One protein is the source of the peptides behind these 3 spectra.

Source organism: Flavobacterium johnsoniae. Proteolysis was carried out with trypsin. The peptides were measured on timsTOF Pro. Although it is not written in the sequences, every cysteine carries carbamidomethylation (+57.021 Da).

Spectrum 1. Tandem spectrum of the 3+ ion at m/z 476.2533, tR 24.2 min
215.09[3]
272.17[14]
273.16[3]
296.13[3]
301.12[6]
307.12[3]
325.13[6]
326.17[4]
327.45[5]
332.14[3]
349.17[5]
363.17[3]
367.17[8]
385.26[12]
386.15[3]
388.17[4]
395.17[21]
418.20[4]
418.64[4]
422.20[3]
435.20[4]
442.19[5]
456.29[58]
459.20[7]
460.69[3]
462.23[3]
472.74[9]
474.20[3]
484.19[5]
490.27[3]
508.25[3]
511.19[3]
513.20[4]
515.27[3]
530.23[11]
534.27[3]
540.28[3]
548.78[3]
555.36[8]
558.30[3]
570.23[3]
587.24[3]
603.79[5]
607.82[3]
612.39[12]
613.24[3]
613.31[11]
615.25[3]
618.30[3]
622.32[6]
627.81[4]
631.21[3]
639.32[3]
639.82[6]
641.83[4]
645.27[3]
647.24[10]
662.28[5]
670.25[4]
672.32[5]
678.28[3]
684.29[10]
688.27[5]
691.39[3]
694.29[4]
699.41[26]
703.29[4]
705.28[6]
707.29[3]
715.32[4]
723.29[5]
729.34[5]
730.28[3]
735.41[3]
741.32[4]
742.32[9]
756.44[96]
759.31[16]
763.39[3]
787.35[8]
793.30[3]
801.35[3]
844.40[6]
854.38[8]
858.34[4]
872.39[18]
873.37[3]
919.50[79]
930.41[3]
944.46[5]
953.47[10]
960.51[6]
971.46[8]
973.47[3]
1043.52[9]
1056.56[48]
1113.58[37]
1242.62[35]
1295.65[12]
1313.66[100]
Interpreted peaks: y2 +PR at 272.17, y3 +I at 385.26, y4 +A at 456.29, y5 +V at 555.36, y6 +G at 612.39, y7 +S at 699.41, y8 +G at 756.44, y9 +Y at 919.50, y10 +H at 1056.56, y11 +G at 1113.58, y12 +E at 1242.62, y13 +A at 1313.66, b5 at 508.25, b9 at 872.39, b10 +V at 971.46, y11-17^2 at 548.78, y13-18 at 1295.65, b9-18 at 854.38, a9 at 844.40, int AEGH at 395.17
Shortlist:
- LAEGHYGSGVAIPR (99%)

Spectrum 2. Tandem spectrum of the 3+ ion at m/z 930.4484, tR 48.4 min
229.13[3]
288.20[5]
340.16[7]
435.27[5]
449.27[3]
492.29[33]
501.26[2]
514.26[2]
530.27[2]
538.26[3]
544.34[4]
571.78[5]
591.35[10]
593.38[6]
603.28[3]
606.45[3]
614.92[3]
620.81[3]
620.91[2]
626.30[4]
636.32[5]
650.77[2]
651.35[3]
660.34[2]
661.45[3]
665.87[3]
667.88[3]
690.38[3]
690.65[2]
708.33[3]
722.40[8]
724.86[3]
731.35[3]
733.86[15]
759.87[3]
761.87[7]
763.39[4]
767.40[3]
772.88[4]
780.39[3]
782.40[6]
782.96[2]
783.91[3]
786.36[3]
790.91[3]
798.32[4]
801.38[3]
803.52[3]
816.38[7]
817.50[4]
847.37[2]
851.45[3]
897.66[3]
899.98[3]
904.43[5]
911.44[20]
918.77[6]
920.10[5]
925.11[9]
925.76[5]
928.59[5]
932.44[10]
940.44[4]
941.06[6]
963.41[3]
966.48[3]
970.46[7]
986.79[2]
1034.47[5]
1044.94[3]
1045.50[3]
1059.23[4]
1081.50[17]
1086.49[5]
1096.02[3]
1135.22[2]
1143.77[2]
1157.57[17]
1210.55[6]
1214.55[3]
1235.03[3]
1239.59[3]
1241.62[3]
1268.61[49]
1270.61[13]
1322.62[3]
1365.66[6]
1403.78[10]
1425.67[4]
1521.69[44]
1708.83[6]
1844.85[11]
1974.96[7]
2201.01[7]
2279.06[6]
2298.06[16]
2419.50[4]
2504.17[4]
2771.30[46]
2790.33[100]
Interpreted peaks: y2 +IR at 288.20, y3 +F at 435.27, y4 +G at 492.29, y5 +V at 591.35, y6 +M at 722.40, y7 +E at 851.45, y8 +D at 966.48, y9 +D at 1081.50, y10 +E at 1210.55, b7 at 816.38, b11 at 1268.61, b12 +P at 1365.66, b13^2 +T at 733.86, b15 +LE at 1708.83, b18^2 +DDE at 1034.47, b20 +MV at 2298.06, b8-18 at 911.44, b11-17^2 at 626.30, b13-18^2 at 724.86, int PNQPT at 538.26, int PNQPTL at 651.35
Shortlist:
- MFLHAESLPNQPTLEDDEMVGFIR (99%)

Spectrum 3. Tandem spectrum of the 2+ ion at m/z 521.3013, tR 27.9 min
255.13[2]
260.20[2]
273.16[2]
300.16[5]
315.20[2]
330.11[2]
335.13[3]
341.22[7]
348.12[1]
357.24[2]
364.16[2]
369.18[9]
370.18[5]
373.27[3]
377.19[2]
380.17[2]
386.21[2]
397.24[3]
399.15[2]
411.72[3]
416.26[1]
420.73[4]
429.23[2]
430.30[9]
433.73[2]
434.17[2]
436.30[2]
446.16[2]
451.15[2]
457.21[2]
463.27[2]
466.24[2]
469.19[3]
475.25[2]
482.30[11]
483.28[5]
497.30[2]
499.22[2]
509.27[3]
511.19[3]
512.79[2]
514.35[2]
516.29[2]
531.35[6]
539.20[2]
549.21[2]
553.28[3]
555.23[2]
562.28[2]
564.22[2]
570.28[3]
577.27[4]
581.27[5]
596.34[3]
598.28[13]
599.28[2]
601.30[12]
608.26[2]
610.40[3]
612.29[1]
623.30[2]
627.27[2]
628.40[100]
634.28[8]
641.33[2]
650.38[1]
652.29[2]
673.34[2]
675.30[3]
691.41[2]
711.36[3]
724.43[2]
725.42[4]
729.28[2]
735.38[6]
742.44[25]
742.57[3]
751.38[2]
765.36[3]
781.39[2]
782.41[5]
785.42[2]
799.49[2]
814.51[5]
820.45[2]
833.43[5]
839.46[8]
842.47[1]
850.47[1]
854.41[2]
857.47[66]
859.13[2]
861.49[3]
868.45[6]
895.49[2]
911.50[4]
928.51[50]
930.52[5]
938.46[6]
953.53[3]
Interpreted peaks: y2 +IK at 260.20, y4 +GI at 430.30, y5 +T at 531.35, y6 +P at 628.40, y7 +N at 742.44, y8 +D at 857.47, y9 +A at 928.51, b3 +LAD at 300.16, b6 +NPT at 612.29, b8 +GI at 782.41, b9 +I at 895.49, y6-18 at 610.40, y7-18 at 724.43, y7-17 at 725.42, y8-18 at 839.46, y8-17^2 at 420.73, b7-17 at 652.29, precursor-17^2 at 512.79, int PTGII at 482.30
Shortlist:
- LADNPTGIIK (99%)

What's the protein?
Protein involved in gliding motility SprA (SAMN05444388_101261, A0A1M5G5I4).